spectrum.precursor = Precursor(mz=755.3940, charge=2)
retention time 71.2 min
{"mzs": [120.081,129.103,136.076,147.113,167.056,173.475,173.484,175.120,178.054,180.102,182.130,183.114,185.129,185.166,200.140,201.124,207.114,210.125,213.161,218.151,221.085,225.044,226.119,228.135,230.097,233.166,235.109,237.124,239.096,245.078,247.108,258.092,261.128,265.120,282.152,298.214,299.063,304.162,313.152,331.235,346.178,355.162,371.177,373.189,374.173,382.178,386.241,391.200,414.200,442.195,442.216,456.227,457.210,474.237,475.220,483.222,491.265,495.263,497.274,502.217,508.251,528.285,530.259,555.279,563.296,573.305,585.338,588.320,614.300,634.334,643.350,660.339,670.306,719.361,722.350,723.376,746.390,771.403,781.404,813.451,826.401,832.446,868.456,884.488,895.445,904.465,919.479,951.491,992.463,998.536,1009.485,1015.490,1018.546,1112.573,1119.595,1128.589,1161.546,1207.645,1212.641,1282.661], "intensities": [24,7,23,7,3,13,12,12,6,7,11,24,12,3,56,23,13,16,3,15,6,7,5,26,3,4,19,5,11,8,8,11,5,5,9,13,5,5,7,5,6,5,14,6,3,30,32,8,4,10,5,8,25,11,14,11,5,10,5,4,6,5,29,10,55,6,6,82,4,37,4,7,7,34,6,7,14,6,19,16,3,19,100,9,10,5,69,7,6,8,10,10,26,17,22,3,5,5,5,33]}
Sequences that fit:
1. QVYTVSIMPC[Carbamidomethyl]IAK	confident
Modifications: carbamidomethylation on C10
Theoretical neutral mass: 1508.7731 Da
Precursor error: +0.2 ppm
Share of listed intensity explained: 41%
Bond coverage: 11 of 12
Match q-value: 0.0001
Organism: Nitratidesulfovibrio vulgaris
Stretches of unproven order: Q1-V2
Interpreted peaks: 129.103 = y(1)-H2O; 136.076 = immonium Y; 147.113 = y(1); 200.140 = a(2); 201.124 = y(2)-NH3; 210.125 = b(2)-H2O; 218.151 = y(2); 228.135 = b(2); 331.235 = y(3); 371.177 = int PC[Carbamidomethyl]I; 373.189 = b(3)-H2O; 374.173 = b(3)-NH3; 391.200 = b(3); 442.216 = int PC[Carbamidomethyl]IA; 474.237 = b(4)-H2O; 475.220 = b(4)-NH3; 491.265 = y(4); 502.217 = int IMPC[Carbamidomethyl]; 573.305 = b(5)-H2O; 588.320 = y(5); 660.339 = b(6)-H2O; 719.361 = y(6); 746.390 = parent-H2O²⁺; 832.446 = y(7); 904.465 = b(8)-H2O; 919.479 = y(8); 1018.546 = y(9); 1119.595 = y(10); 1161.546 = b(10)-H2O; 1282.661 = y(11)
Probable co-eluting peptide: SFFLM[Oxidation]PGEAQPAAK, 2+, precursor 755.37. Ions: 235.109 = b(2); 382.178 = b(3); 386.241 = y(4); 495.263 = b(4); 585.338 = y(6); 771.403 = y(8); 868.456 = y(9); 1015.490 = y(10)

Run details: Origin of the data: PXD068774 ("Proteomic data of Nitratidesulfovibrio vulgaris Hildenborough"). The material is from Nitratidesulfovibrio vulgaris str. Hildenborough. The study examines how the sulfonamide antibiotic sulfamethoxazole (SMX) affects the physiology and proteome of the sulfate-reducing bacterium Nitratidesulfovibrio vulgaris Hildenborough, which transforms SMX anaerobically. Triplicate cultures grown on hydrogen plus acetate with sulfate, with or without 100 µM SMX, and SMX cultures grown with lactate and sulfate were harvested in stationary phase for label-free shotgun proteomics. Experimental condition: strain: Hildenborough DSM 644; material: whole cell pellet; treatment: no sulfamethoxazole; dose: 0 µM; medium: hydrogen, acetate, sulfate; time: day 31, late stationary phase; extract: tryptic digest of crude extract. Protease used: trypsin. Recorded with HCD fragmentation (instrument: Orbitrap Fusion).